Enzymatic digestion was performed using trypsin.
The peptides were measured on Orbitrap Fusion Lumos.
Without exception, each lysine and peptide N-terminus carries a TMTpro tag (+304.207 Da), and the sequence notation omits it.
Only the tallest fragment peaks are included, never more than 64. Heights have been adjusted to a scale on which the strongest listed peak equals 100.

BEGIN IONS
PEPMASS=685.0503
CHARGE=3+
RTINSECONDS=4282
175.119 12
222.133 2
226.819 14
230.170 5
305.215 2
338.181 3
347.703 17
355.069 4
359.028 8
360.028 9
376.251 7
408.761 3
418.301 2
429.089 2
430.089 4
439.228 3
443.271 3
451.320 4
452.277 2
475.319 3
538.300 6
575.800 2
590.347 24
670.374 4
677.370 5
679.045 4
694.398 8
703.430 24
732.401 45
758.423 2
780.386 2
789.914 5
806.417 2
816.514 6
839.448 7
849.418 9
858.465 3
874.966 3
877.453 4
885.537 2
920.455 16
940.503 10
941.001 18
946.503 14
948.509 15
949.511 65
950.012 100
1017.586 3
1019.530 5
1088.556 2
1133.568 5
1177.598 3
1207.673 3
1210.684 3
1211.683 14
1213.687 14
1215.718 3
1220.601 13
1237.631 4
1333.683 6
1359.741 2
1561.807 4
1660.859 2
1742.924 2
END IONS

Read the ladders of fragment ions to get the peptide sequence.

Precursor m/z 685.0503, charge 3+, neutral mass 2052.129 Da.

The y series goes from the C-terminus, and its starting value is water plus a proton (19.018):
y1 175.119: +156.101 = R
y2 338.181: +163.062 = Y
y3 439.228: +101.047 = T
y4 538.300: +99.072 = V
y5 694.398: +156.098 = R
y 1237.631: +543.233 = a gap, left open
Mass difference, last y ion to MH+: 815.51 = a gap, left open

Take a proton (1.007) as the start and read the b series from the N-terminus:
b1 376.251: +375.244 = A with the terminal +304.21
b2 475.319: +99.068 = V
b3 590.347: +115.028 = D
b4 703.430: +113.083 = L/I
b5 816.514: +113.084 = L/I
b7 1017.586: +201.072 = a gap, perhaps N + S
b 1359.741: +342.155 = a gap, left open

So far the sequence reads AVDLL<201.072><342.155>RVTYR, with masses in place of the unread parts. Leu and Ile weigh the same, so both are written L.

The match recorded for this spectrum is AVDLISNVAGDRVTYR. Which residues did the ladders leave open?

- SN: calculated 201.075, observed 201.072
- VAGD: calculated 342.154, observed 342.155
Peptide mass: 2052.129 Da (calculated).

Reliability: high, 99%
Labelled peaks: {"175.119": "y1", "338.181": "y2", "439.228": "y3", "538.300": "y4", "694.398": "y5", "347.703": "y5^2", "575.800": "y10^2", "1237.631": "y11", "732.401": "y13^2", "789.914": "y14^2", "839.448": "y15^2", "376.251": "b1", "475.319": "b2", "590.347": "b3", "703.430": "b4", "816.514": "b5", "1017.586": "b7", "1359.741": "b11", "758.423": "b12^2", "677.370": "y5-NH3", "849.418": "y7-NH3", "920.455": "y8-NH3", "1019.530": "y9-NH3", "1133.568": "y10-NH3", "1220.601": "y11-NH3", "1333.683": "y12-NH3", "1561.807": "y14-NH3", "1660.859": "y15-NH3", "885.537": "b6-H2O", "679.045": "p-H2O^3", "305.215": "whole tag"}